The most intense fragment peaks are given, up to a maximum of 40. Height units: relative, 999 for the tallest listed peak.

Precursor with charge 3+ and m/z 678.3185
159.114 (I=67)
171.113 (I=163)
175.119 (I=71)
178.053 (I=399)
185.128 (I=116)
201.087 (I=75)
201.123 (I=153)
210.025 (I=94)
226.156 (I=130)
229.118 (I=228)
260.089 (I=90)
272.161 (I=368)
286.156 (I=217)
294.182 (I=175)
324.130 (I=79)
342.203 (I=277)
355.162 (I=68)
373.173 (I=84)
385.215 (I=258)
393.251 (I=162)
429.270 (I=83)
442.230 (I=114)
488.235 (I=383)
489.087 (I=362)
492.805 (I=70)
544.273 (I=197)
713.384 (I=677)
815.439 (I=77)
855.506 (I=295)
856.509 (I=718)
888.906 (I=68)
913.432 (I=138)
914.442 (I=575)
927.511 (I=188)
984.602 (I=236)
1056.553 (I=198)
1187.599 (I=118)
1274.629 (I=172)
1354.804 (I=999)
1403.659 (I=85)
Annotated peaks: 488.24 [y4] | 713.38 [y6] | 927.51 [y8] | 1056.55 [y9] | 1187.60 [y10] | 1274.63 [y11] | 1403.66 [y12] | 171.11 [b2] | 373.17 [b4] | 355.16 [b4-H2O] | 260.09 [int. GSD]
Plausible peptides:
#1 LGSDGAEESMETLPKPS(fo)EK (fairly confident, 85%)
PTMs: formylation on S17
Elemental formula: C84H137N21O35S
Theoretical neutral mass: 2031.9307 Da
Error: +1.5 ppm
Cleavages seen: 9 of 18
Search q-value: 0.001
Source protein: Nucleolar RNA helicase 2 (Ddx21, Q9JIK5)
Protein's organism: Mus musculus
Stretches of unproven order: L1-G2, S3-D4, G5-E7, T12-L13, P14-K15, P16-K19

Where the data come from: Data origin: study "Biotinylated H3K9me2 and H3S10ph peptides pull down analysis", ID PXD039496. The specimen is from Mus musculus. The sample: strain: EGFP-SSC cell line; material: spermatogonial stem cell lysate; treatment: H3K9me2 peptide bait; time: 48 h differentiation co-culture; extract: biotin-streptavidin peptide pull-down, on-bead digest. Proteins were digested with trypsin. The data come from Orbitrap Fusion Lumos. Charge deconvolution was applied to those fragments whose charge was readable.